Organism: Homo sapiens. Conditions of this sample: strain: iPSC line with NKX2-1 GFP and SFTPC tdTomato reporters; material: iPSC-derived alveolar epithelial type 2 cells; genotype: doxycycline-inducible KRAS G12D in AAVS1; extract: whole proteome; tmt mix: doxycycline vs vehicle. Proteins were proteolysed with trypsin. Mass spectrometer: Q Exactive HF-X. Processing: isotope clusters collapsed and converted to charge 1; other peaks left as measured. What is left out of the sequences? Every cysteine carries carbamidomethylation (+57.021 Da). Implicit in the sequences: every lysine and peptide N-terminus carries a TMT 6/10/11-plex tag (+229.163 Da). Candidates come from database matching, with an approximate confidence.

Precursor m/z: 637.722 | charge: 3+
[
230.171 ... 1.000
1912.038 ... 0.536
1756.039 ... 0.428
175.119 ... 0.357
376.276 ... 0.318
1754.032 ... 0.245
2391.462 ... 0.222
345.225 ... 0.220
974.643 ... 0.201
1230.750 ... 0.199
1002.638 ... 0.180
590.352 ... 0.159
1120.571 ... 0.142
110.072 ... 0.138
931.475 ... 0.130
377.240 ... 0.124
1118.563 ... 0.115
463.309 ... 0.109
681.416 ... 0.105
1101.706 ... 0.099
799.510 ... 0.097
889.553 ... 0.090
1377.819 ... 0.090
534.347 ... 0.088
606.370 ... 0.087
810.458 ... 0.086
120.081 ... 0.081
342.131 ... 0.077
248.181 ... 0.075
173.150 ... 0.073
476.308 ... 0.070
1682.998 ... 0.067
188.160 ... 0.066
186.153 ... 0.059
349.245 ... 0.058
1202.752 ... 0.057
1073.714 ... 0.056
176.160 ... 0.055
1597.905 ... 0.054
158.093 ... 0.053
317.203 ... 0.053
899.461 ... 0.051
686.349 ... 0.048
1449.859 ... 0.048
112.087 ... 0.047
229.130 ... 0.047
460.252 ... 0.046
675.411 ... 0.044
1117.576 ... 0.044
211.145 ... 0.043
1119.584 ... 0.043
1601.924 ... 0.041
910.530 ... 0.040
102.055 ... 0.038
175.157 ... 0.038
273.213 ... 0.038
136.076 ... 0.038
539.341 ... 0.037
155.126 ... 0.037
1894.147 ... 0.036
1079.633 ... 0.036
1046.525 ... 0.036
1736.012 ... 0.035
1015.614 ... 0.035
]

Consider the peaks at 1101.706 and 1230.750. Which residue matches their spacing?
The gap is 129.044, which matches glutamate (E), residue mass 129.043.

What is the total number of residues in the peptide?
12 residues.

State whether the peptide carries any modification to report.
No, nothing to report.

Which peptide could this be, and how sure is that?
* STGKGIVEFASK	firm, 99%

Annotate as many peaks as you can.
230.171 -> cleaved tag, 376.276 -> y1, 974.643 -> a6, 1230.750 -> b8, 1002.638 -> b6, 463.309 -> y2, 681.416 -> y4, 1101.706 -> b7, 889.553 -> b5, 1377.819 -> b9, 534.347 -> y3, 810.458 -> y5, 120.081 -> imm. F, 1202.752 -> a8, 1073.714 -> a7, 317.203 -> b1, 102.055 -> imm. E, 1079.633 -> y8

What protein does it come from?
Splicing factor, proline- and glutamine-rich (SFPQ, P23246), residues 410 to 421.

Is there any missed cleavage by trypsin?
1 missed: after K4.

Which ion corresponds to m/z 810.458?
m/z 810.458 = y5; the last 5 residues (EFASK), charge 1+.